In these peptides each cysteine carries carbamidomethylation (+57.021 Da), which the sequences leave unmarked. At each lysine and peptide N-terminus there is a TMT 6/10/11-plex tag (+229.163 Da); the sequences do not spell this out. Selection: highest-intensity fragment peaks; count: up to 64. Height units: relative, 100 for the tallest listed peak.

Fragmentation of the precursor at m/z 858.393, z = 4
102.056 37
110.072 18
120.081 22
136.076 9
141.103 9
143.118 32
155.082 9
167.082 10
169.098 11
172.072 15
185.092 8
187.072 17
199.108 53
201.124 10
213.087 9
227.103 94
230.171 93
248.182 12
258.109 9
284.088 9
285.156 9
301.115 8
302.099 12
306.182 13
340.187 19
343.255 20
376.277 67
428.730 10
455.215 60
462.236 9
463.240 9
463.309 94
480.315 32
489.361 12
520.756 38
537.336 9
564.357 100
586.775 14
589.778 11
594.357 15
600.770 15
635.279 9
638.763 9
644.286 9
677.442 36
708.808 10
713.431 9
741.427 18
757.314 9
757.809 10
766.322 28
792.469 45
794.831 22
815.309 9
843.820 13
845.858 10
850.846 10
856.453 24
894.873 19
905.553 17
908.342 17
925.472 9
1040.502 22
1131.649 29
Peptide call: LHGGFDS(ph)DCSEDGEALNGEPELDLTSK
Reliability: very strong
Also possible: none found
Mods: phosphorylation on S7
Intensity explained: 84%
Bonds covered: 16 of 26
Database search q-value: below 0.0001
Taxon: Mus musculus
Precursor neutral mass: 3429.543 Da
Stretches of unproven order: S7-D12, A15-E19, P20-E21
What each peak is:
m/z 564.36: y3
m/z 463.31: y2
m/z 227.10: internal EP
m/z 230.17: cleaved tag
m/z 376.28: y1
m/z 455.22: internal PELD
m/z 199.11: internal EP-28
m/z 792.47: y5
m/z 520.76: b8-98^2
m/z 102.06: immonium E
m/z 677.44: y4
m/z 480.32: b2
m/z 1131.65: y8
m/z 766.32: b12-98^2
m/z 856.45: b6
m/z 1040.50: b8-98
m/z 794.83: b13-98^2
m/z 120.08: immonium F
m/z 343.26: b1
m/z 894.87: b15-98^2
m/z 340.19: internal PEL
m/z 741.43: b5
m/z 110.07: immonium H
m/z 908.34: b14^2
m/z 905.55: y6
m/z 187.07: internal GE
m/z 172.07: internal NG
m/z 600.77: b9-98^2
m/z 594.36: b4
m/z 843.82: b13^2
m/z 302.10: internal EDG
m/z 428.73: b6^2
m/z 708.81: b11-98^2
m/z 463.24: b7-98^2
m/z 258.11: internal GEA
m/z 284.09: internal EDG-18
m/z 537.34: b3
m/z 815.31: b12^2
m/z 285.16: internal LNG
m/z 713.43: a5
m/z 644.29: b10-98^2
m/z 925.47: b7-98
m/z 301.12: internal NGE

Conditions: Sampled organism(s): Mus musculus. Sample details: method: TMT labelled, phosphopeptide enrichment, LC-MS/MS. Protein cleavage by trypsin. Dissociation method: HCD.